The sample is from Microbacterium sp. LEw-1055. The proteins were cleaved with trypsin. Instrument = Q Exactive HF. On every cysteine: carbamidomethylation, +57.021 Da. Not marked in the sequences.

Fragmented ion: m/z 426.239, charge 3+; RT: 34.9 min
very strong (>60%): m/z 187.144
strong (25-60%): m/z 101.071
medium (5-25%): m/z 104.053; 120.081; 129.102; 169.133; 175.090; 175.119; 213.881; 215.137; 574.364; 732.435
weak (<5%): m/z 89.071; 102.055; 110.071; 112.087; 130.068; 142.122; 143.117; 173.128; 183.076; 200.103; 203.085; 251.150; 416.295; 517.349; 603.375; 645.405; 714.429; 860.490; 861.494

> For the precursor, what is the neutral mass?
First m/z − 1.00728, then × 3: 1275.695 Da.

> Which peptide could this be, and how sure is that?
TLMAQSAGTLKR (confidence 99%)

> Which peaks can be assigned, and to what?
175.119 y1+ | 416.295 y3+ | 517.349 y4+ | 574.364 y5+ | 645.405 y6+ | 732.435 y7+ | 860.490 y8+ | 215.137 b2+ | 714.429 y7-H2O+ | 187.144 a2+ | 175.090 MA-CO internal | 200.103 AQ internal | 203.085 MA internal | 101.071 Q immonium | 104.053 M immonium | 112.087 R-NH3 immonium

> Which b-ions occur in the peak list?
b2.

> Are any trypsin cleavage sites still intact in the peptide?
No cut occurred after K11, so the count is 1.